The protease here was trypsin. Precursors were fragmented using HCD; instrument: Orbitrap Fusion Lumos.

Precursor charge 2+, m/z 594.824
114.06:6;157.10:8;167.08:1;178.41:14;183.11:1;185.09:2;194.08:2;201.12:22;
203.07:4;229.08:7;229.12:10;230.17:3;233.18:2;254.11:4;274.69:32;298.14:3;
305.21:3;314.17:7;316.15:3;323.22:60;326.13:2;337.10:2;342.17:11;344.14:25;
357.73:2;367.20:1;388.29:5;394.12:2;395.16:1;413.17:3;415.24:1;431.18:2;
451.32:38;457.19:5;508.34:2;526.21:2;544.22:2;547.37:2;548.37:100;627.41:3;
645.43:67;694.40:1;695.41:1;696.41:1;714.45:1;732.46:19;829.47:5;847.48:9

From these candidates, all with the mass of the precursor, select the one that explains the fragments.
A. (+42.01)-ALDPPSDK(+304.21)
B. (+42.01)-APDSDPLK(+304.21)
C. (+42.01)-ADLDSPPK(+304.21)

(+42.01)-ADLDSPPK(+304.21), choice C.

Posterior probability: 0.99
Peak labels: 114.06 b(1), 157.10 internal SP-CO, 167.08 internal SP-H2O, 185.09 internal SP, 201.12 internal DL-CO, 203.07 internal DS, 229.08 b(2), 229.12 internal DL, 298.14 internal LDS-H2O, 305.21 cleaved tag, 314.17 a(3), 316.15 internal LDS, 342.17 b(3), 344.14 internal DLD, 357.73 y(4)-H2O++, 415.24 y(5)-H2O++, 431.18 internal DLDS, 451.32 y(1), 457.19 b(4), 526.21 b(5)-H2O, 544.22 b(5), 548.37 y(2), 627.41 y(3)-H2O, 645.43 y(3), 714.45 y(4)-H2O, 732.46 y(4), 829.47 y(5)-H2O, 847.48 y(5)